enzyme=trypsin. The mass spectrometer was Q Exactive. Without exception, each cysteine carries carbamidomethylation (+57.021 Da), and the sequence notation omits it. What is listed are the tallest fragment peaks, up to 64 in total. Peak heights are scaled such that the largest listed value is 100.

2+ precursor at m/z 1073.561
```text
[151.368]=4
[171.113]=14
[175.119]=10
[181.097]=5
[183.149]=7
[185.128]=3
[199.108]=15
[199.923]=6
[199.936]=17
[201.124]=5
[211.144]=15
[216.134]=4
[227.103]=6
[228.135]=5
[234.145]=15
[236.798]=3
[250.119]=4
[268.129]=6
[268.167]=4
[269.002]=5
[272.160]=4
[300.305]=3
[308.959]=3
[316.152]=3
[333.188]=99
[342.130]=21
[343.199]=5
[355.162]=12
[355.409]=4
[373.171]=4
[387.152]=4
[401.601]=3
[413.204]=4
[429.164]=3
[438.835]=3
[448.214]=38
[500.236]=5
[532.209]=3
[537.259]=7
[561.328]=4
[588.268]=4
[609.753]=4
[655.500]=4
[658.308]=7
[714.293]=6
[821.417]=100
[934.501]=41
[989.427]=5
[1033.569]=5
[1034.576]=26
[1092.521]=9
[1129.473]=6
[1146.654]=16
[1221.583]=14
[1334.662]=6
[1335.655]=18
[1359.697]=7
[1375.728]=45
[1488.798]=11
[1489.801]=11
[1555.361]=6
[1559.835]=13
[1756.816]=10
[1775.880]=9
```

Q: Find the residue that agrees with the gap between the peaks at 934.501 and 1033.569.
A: The step is 99.068; valine (V) has residue mass 99.068 and matches it.

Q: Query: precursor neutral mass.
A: 2145.107 Da, which is the difference m/z − 1.00728 multiplied by 2.

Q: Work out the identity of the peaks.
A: [(175.119, "y1"), (333.188, "y3"), (448.214, "y4"), (821.417, "y7"), (934.501, "y8"), (1033.569, "y9"), (1146.654, "y10"), (1375.728, "y12"), (1488.798, "y13"), (1559.835, "y14"), (272.160, "b3"), (343.199, "b4"), (658.308, "b7"), (171.113, "int GI"), (183.149, "int LP-CO"), (185.128, "int IA"), (211.144, "int LP"), (228.135, "int IN"), (316.152, "int IN[+0.9840]S"), (387.152, "int AEDA"), (1489.801, "y13 M+1")]

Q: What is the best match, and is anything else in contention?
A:
  TGIAEDAINDIVLPYIN[+0.9840]SAR	99%

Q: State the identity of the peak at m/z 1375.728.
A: At m/z 1375.728 the ion is y12, which denotes the last 12 residues (NDIVLPYINSAR), charge 1+.